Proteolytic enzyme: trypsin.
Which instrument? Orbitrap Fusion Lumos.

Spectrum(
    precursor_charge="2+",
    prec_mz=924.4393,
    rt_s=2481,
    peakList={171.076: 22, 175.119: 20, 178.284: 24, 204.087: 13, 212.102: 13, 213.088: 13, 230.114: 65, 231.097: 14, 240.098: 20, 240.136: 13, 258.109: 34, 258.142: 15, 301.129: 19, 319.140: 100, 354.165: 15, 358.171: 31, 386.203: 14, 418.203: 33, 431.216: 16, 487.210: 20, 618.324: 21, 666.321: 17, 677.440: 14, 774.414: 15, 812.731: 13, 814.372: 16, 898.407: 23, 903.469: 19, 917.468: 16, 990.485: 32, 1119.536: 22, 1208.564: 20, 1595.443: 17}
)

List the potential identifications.
TQQELEESEGVTVVHY (near certain)

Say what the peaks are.
212.102 [b2-H2O], 213.088 [b2-NH3], 230.114 [b2], 240.098 [int(QE-H2O)], 258.109 [int(QE)], 301.129 [y2-H2O], 319.140 [y2], 358.171 [b3], 418.203 [y3], 487.210 [b4], 618.324 [y5], 774.414 [y7], 903.469 [y8], 990.485 [y9], 1119.536 [y10]

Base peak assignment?
The signal at m/z 319.140 is annotated y2: the last 2 residues (HY), charge 1+.